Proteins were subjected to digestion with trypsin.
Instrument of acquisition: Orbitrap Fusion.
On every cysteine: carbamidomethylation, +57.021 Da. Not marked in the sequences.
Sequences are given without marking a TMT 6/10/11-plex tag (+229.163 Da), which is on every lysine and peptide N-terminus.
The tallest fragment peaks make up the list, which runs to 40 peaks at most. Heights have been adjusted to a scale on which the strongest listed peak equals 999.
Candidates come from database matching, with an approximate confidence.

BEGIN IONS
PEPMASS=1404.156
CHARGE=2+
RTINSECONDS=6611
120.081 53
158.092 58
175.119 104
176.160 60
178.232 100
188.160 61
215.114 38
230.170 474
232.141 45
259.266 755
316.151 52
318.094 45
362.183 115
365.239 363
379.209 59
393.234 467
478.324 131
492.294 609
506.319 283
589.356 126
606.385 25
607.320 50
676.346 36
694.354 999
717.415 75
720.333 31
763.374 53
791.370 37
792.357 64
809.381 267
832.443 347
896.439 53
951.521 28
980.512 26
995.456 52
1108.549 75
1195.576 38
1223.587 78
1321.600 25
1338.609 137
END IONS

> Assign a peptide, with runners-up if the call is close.
YLM[+15.9949]QDFEDDPLSIWN[+0.9840]SDIFGR (secure, 99%)

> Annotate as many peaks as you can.
120.081: imm F, 158.092: y1-NH3+, 175.119: y1+, 215.114: y2-NH3+, 230.170: tag ion, 232.141: y2+, 316.151: int(SDI), 318.094: int(N[+0.9840]SD), 362.183: y3-NH3+, 365.239: a1+, 379.209: y3+, 393.234: b1+, 478.324: a2+, 492.294: y4+, 506.319: b2+, 589.356: b3-CH4SO+, 607.320: y5+, 676.346: y6-H2O+, 694.354: y6+, 717.415: b4-CH4SO+, 791.370: y7-H2O+, 792.357: y7-NH3+, 809.381: y7+, 832.443: b5-CH4SO+, 896.439: b5+, 995.456: y8+, 1108.549: y9+, 1195.576: y10+, 1223.587: b8-CH4SO+, 1338.609: b9-CH4SO+

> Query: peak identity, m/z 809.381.
The peak at m/z 809.381 belongs to y7+, i.e. the last 7 residues (NSDIFGR), charge 1+.